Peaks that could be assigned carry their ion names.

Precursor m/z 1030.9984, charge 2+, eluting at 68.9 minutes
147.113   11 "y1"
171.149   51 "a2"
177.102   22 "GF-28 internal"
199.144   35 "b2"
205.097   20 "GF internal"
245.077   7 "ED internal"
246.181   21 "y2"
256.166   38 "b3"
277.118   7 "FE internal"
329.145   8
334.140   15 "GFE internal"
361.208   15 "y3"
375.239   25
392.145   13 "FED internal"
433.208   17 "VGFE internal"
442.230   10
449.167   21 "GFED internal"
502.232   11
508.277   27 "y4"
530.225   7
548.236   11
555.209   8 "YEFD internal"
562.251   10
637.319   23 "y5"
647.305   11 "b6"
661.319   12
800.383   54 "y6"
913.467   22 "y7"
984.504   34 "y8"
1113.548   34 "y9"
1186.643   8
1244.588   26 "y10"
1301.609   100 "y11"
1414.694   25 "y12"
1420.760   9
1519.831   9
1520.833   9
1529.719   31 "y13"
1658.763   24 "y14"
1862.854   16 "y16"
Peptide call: VVGFEDLGMEAIYEFDVK, probability 99%
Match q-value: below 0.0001; Protein: Fumarate hydratase class I (fumA, Q0K8Q6); Location: 455-472; Organism: Cupriavidus necator

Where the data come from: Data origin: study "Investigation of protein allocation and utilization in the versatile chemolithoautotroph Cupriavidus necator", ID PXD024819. Organism of origin: Cupriavidus necator H16. Sample conditions: strain: H16 (DSM 428); genome: GCA_000009285.2; material: whole cells; setting: chemostat steady state; medium: minimal medium, ammonium limitation (fructose carbon source); dilution rate: 0.25 per hour. The proteins were cleaved with trypsin. The instrument in this experiment was Q Exactive HF; ions were fragmented by HCD.